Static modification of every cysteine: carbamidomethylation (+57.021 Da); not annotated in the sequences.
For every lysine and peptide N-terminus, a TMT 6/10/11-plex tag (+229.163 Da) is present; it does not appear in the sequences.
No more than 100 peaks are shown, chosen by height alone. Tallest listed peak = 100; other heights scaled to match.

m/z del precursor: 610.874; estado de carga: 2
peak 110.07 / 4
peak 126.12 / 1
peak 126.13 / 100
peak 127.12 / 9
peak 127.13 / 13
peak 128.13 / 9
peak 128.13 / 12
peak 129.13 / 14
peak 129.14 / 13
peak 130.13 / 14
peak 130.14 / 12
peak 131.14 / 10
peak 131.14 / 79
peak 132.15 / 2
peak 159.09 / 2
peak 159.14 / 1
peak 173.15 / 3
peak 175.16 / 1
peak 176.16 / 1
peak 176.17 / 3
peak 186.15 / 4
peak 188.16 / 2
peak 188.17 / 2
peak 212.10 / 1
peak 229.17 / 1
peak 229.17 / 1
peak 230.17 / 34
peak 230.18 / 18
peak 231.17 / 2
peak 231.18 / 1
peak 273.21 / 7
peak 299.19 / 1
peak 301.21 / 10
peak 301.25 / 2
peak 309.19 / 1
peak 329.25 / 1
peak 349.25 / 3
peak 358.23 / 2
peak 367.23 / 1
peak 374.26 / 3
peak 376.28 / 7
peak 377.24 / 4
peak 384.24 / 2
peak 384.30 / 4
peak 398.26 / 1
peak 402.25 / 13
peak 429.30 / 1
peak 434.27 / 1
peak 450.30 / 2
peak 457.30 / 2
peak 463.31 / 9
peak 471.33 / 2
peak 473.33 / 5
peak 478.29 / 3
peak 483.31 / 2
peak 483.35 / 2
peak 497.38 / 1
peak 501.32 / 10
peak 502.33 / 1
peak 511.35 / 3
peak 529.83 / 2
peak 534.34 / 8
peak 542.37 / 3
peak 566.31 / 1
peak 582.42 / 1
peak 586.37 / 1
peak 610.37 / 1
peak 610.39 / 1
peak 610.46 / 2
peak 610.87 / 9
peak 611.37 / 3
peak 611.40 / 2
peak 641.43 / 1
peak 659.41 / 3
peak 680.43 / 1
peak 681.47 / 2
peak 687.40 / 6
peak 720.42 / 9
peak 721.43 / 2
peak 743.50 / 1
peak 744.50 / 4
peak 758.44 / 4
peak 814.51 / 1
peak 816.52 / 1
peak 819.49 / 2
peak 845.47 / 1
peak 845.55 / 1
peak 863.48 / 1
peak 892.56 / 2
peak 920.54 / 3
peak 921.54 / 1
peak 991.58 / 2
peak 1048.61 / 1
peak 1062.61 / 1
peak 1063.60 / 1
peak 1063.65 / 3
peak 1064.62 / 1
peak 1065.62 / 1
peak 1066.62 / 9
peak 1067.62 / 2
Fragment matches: 126.13 -> reporter, 131.14 -> reporter, 230.17 -> tag ion, 130.13 -> reporter, 129.13 -> reporter, 129.14 -> reporter, 127.13 -> reporter, 402.25 -> b2, 128.13 -> reporter, 130.14 -> reporter, 301.21 -> b1, 501.32 -> b3, 131.14 -> reporter, 128.13 -> reporter, 463.31 -> y2, 127.12 -> reporter, 610.87 -> precursor(2+), 720.42 -> y4, 534.34 -> y3, 376.28 -> y1, 273.21 -> a1, 687.40 -> b4, 473.33 -> a3, 758.44 -> b5, 611.37 -> precursor(2+) M+1, 920.54 -> y6, 374.26 -> a2, 659.41 -> a4, 819.49 -> y5, 159.09 -> immonium W, 483.31 -> b3-18, 132.15 -> reporter M+1, 231.17 -> tag ion M+1, 721.43 -> y4 M+1, 384.24 -> b2-18, 845.47 -> b6, 502.33 -> b3 M+1, 126.12 -> reporter, 921.54 -> y6 M+1
Top candidate: ATVWASK [99%]
Mods: only the fixed ones
Molecular formula: C51[13C]8H95N11[15N]2O14
Calculated mass: 1219.7331 Da
Share of listed intensity explained: 78%
Bonds covered: 6 of 6
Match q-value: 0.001
Protein match: ATP-dependent RNA helicase A (DHX9, Q08211)
Residues: 749-755
Species: Homo sapiens
Cleavage: one end was not made by the enzyme
Order not shown by the fragments: none

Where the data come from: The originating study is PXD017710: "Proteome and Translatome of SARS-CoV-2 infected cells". Species of origin: Homo sapiens. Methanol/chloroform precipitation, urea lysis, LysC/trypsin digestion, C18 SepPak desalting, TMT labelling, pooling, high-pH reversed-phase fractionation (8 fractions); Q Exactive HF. Sample details: run type: fraction series; material: cells; fraction: 7. The peptides result from digestion with trypsin. Spectra were recorded on Q Exactive HF using HCD fragmentation.